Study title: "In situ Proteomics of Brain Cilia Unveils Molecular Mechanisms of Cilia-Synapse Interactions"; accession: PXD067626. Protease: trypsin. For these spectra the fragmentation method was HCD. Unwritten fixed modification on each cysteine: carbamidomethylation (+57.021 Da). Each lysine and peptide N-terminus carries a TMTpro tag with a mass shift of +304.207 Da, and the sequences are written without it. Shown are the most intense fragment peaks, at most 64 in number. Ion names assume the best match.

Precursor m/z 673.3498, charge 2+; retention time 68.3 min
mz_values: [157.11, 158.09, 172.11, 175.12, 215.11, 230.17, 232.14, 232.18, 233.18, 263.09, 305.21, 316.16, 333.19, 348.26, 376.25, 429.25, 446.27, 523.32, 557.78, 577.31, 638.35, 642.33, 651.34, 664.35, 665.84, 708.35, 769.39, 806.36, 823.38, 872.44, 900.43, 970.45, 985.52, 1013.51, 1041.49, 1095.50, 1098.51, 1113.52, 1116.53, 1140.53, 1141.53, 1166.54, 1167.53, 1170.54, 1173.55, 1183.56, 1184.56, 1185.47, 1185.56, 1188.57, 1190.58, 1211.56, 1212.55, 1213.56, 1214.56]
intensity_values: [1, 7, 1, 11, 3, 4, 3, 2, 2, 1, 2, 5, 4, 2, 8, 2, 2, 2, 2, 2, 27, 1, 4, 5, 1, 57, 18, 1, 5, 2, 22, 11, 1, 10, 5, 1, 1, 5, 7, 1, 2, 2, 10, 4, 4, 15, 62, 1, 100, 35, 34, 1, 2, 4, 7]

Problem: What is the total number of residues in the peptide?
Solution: A total of 9 residues.

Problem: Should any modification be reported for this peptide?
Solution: Negative.

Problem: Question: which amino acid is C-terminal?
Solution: R = arginine.

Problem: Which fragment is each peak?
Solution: y1 +R = 175.12, y2 +G = 232.14, y3 +T = 333.19, y4 +L = 446.27, y5 +M = 577.31, y6 +M = 708.35, y7 +D = 823.38, y8 +F = 970.45, b1 +A = 376.25, b2 +F = 523.32, b3 +D = 638.35, b4 +M = 769.39, b5 +M = 900.43, b6 +L = 1013.51, y1-H2O = 157.11, y1-NH3 = 158.09, y2-NH3 = 215.11, y3-NH3 = 316.16, y4-NH3 = 429.25, y7-NH3 = 806.36, a1 = 348.26, a5 = 872.44, a6 = 985.52, parent-H2O^2 = 664.35, cleaved tag = 305.21

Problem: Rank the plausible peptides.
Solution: AFDMMLTGR - 0.99

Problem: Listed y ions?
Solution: y1, y2, y3, y4, y5, y6, y7 and y8.

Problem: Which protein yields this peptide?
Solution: Trifunctional enzyme subunit alpha, mitochondrial (Hadha, Q8BMS1), residues 197 to 205.

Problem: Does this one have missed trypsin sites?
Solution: Missed sites: 0.

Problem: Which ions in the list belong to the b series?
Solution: b1, b2, b3, b4, b5 and b6.